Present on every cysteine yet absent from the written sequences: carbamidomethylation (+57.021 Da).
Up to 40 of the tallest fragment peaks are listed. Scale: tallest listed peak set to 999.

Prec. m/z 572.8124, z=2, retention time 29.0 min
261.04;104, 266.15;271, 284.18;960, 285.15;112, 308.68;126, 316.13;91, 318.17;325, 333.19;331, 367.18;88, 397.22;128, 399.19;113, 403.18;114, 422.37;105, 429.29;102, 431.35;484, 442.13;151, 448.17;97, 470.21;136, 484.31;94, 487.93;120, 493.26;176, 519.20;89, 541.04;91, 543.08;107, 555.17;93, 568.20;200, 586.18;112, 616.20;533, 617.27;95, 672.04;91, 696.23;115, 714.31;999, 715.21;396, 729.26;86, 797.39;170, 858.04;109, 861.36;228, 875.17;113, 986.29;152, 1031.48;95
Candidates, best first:
  IGIM[Oxidation]PGYIHK | 0.99
Modified residues: oxidation on M4
Chemical formula: C53H85N13O13S
Mass error: -0.7 ppm
Explained intensity: 48%
Bonds covered: 6 of 9
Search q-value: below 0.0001
Species: Bacillus subtilis
Observed mass: 1143.610 Da
Peak assignments:
266.15: b3-H2O or y2-H2O
284.18: y2 or b3
397.22: y3
403.18: a4
431.35: y7^2+
487.93: y8^2+
617.27: y5
714.31: y6
715.21: y6 13C
861.36: y7
1031.48: y9

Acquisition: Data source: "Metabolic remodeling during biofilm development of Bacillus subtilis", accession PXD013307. The sample was obtained from Bacillus subtilis subsp. subtilis NCIB 3610 = ATCC 6051 = DSM 10. Conditions of this sample: strain: NCIB 3610; material: pellicle biofilm cells; time: 28 h. Digested with trypsin. Which fragmentation method? HCD. Fragment masses are of low resolution, good to about 0.5 m/z.